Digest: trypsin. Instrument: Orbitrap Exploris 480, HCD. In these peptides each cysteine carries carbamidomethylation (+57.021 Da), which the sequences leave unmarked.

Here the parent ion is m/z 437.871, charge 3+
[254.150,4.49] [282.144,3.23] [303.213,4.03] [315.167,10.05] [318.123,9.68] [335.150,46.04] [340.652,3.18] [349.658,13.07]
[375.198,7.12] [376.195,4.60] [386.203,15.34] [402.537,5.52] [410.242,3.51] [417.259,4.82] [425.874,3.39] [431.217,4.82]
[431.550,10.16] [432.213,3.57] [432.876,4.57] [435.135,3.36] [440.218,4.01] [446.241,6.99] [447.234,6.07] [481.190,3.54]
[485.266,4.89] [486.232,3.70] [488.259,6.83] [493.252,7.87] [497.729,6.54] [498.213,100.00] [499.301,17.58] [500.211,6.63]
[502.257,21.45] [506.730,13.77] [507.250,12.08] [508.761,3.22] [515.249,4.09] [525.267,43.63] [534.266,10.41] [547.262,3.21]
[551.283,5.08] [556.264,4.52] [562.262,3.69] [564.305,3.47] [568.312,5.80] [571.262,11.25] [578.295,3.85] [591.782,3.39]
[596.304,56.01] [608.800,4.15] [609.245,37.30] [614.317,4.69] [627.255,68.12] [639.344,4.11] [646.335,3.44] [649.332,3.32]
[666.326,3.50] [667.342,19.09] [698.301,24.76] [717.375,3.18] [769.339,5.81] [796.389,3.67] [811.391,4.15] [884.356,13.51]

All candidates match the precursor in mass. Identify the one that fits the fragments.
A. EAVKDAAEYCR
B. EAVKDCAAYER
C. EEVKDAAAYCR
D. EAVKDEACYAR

A. Matching b and y ions: 8 for A, 5 for B, 3 for C and 5 for D.

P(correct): 99%
Peak labels: y2+ +CR (335.150) | y3+ +Y (498.213) | y4+ +E (627.255) | y7+ +DAA (884.356) | y8++ +K (506.730) | y9++ +V (556.264) | y10++ +A (591.782) | b6+ (614.317) | y2-NH3+ (318.123) | y3-NH3+ (481.190) | y4-H2O+ (609.245) | y8-H2O++ (497.729) | y9-H2O++ (547.262) | b3-H2O+ (282.144) | b4-H2O+ (410.242) | b5-H2O+ (525.267) | b6-H2O+ (596.304) | b7-H2O+ (667.342) | b8-H2O+ (796.389) | KDA internal (315.167) | KDAA internal (386.203)